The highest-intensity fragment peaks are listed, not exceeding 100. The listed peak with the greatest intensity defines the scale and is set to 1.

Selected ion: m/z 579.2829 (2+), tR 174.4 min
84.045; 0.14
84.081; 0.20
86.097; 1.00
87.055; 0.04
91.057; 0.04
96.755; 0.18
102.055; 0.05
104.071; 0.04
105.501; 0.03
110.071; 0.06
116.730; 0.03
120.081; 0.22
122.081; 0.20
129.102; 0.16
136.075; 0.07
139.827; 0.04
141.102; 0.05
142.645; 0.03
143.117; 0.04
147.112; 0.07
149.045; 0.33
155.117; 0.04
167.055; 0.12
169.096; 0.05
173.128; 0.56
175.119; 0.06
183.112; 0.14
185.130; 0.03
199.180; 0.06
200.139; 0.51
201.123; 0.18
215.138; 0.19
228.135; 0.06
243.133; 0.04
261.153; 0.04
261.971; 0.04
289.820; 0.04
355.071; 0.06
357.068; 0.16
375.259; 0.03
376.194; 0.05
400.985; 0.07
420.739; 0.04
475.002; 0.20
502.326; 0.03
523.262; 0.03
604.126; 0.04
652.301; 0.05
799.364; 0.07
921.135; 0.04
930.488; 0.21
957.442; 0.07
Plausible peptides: {"SLGTFEFGGSR": 0.99}
Mass error: -0.0 ppm
Matched intensity: 40%
Backbone bonds with an ion: 5 of 10
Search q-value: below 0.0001
Source protein: NtA domain-containing protein (TRIADDRAFT_53034, B3RN45)
Protein positions: 115-125
Observed mass: 1156.551 Da
Order not shown by the fragments: S1-L2, G3-F5, G8-S10
What each peak is: 84.045 Imm-E-H2O, 86.097 Imm-L/I, 102.055 Imm-E, 120.081 Imm-F, 173.128 a2+, 175.119 y1+, 183.112 b2-H2O+, 201.123 b2+, 376.194 y4+, 523.262 y5+, 652.301 y6+, 957.442 y9+

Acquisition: The sample was taken from Trichoplax sp. H2. Recorded for this sample: material: whole animals. Digestion protease: trypsin. Mass spectrometer: Q Exactive. Fragmentation method: HCD.